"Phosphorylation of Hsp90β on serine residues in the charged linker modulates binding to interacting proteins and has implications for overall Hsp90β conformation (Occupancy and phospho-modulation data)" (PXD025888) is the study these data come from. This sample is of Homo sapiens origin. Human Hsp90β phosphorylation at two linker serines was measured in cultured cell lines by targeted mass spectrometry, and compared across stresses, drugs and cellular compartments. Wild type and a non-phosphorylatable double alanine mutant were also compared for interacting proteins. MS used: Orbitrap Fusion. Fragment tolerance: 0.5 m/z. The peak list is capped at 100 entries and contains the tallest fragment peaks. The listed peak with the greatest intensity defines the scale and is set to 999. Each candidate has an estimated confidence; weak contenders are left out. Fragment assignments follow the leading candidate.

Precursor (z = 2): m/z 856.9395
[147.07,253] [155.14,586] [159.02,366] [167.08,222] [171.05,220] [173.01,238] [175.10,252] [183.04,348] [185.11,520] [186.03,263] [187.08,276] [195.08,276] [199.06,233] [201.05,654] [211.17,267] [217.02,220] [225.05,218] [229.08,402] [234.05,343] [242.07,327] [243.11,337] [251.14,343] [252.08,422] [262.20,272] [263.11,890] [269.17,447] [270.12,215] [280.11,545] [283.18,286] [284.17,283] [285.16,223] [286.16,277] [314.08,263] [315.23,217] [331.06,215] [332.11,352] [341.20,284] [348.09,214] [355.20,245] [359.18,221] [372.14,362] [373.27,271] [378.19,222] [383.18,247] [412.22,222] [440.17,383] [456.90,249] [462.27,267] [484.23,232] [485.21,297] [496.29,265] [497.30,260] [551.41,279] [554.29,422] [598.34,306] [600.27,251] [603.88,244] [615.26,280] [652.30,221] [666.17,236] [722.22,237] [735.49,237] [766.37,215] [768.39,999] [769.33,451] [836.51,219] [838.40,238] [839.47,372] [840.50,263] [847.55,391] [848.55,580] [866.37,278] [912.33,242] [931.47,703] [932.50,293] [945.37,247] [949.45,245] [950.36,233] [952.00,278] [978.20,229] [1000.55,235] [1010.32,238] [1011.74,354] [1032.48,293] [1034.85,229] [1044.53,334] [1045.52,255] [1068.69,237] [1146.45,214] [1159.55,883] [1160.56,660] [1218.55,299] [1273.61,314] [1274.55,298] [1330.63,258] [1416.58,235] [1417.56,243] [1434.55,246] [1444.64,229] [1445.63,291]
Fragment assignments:
y1 +K[Label:13C(6)15N(2)]	155.14
y2 +N	269.17
y3 +N	383.18
y4 +G	440.17
y5 +N	554.29
y8 +YLD	945.37
b2 +LR[Label:13C(6)15N(4)]	280.11
b6	768.39
b7 +Y	931.47
b8 +L	1044.53
b9 +D	1159.55
b10 +N	1273.61
b11 +G	1330.63
b12 +N	1444.64
y2-H2O	251.14
y12-NH3	1416.58
b2-H2O	262.20
b2-NH3	263.11
b3-H2O	359.18
a2	252.08
a4	462.27
b6 13C	769.33
b7 13C	932.50
b8 13C	1045.52
b9 13C	1160.56
b10 13C	1274.55
y12-NH3 13C	1417.56
Top hit: LR[Label:13C(6)15N(4)]PIYDYLDNGNNK[Label:13C(6)15N(2)] (confident, 99%)
Modifications: a heavy SILAC label on R2 and a heavy SILAC label on K14
Formula: C63[13C]12H115N15[15N]6O24
Theoretical neutral mass: 1711.8649 Da
Precursor error: -0.2 ppm
Protein match: N-alpha-acetyltransferase 25, NatB auxiliary subunit (NAA25, Q14CX7)
Protein positions: 15-28
Taxon: Homo sapiens
Neutral mass: 1711.864 Da
Stretches of unproven order: L1-R2, P3-D6